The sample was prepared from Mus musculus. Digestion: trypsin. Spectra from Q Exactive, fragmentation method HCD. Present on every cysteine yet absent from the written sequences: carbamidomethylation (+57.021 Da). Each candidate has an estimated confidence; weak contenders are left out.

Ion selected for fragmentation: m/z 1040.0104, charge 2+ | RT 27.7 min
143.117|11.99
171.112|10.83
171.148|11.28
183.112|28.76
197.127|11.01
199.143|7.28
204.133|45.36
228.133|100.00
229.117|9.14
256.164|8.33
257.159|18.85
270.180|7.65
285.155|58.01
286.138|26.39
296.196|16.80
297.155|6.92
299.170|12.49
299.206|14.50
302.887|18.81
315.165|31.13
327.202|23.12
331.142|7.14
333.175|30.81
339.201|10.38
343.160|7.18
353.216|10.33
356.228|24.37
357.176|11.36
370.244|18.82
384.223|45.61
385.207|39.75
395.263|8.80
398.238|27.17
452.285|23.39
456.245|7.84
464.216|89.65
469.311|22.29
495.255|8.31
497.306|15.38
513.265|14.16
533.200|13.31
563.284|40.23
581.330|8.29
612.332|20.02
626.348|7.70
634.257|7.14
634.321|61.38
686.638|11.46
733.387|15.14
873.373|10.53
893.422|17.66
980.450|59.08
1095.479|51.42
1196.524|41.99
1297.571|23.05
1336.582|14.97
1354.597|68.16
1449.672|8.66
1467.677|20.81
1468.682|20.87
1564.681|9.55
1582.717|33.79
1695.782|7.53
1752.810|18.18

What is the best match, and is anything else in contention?
GAVVGIDLGTTN(deam)SCVAVMEGK (99%)

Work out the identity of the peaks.
ion	m/z
b3	228.13
y4	464.22
y13	1354.60
y6	634.32
y9	980.45
y10	1095.48
b5	384.22
y2	204.13
y11	1196.52
y5	563.28
int. VGID	385.21
y15	1582.72
y3-H2O	315.17
y3	333.18
int. GID	286.14
a5	356.23
b4	327.20
y12	1297.57
a6	469.31
y14 isotope	1468.68
y14	1467.68
b7	612.33
y17	1752.81
y8	893.42
b6	497.31
y7	733.39
y13-H2O	1336.58
a4	299.21
int. AV-CO	143.12
int. VV-CO	171.15
int. AV	171.11
y15-H2O	1564.68
int. ID	229.12
y14-H2O	1449.67
int. VVG	256.16
int. AVV	270.18
y16	1695.78
int. VV	199.14
int. CVA	331.14

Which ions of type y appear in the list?
y2, y3, y4, y5, y6, y7, y8, y9, y10, y11, y12, y13, y14, y15, y16 and y17.

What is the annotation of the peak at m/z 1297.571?
That's y12 at m/z 1297.571, in other words the last 12 residues (TTNSCVAVMEGK), charge 1+.

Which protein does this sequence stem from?
Stress-70 protein, mitochondrial (Hspa9, P38647), residues 53 to 73.

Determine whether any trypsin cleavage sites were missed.
No, none.